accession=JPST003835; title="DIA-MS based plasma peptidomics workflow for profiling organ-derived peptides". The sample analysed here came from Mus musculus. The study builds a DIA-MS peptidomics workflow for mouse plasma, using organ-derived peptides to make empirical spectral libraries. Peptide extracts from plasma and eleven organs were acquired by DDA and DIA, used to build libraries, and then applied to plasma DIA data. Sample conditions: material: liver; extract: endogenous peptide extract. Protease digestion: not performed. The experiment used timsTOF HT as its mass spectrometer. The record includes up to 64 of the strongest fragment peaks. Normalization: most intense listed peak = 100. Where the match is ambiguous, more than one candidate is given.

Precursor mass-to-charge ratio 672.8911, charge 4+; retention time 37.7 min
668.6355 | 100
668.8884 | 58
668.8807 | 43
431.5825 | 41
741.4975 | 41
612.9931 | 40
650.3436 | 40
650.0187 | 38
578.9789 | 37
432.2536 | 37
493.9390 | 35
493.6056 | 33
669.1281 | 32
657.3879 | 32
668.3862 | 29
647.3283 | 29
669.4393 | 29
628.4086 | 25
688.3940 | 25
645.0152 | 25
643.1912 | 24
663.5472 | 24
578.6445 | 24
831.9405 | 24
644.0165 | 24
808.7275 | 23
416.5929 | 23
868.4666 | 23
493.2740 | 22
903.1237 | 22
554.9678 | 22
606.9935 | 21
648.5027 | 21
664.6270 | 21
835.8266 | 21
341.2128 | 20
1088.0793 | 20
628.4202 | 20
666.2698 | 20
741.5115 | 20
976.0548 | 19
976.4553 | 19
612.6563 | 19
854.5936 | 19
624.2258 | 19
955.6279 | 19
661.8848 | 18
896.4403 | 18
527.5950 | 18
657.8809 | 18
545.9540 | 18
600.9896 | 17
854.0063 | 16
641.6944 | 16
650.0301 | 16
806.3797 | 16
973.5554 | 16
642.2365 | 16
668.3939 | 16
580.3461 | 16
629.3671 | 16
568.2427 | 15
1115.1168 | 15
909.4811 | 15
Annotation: 668.6355: p-NH3(4+), 668.8884: p-NH3(4+) 13C, 668.8807: p-NH3(4+) 13C, 741.4975: y6, 650.0187: b18(3+), 578.9789: b16(3+) 13C, 493.9390: b13(3+) 13C2, 493.6056: b13(3+) 13C, 669.1281: p-NH3(4+) 13C2, 668.3862: p-H2O(4+), 628.4086: y5, 578.6445: b16(3+), 831.9405: b15(2+), 493.2740: b13(3+), 554.9678: b15(3+), 1088.0793: b20(2+), 854.5936: y7, 955.6279: y8, 580.3461: b10-NH3(2+), 909.4811: b17-NH3(2+)
Match: ARLRTATLRHDADGQATLLNLLLR (0.90)
Bond coverage: 7 of 23
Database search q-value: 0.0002
Protein: 26S proteasome non-ATPase regulatory subunit 3 (Psmd3, P14685)
Species: Mus musculus
Neutral mass: 2687.535 Da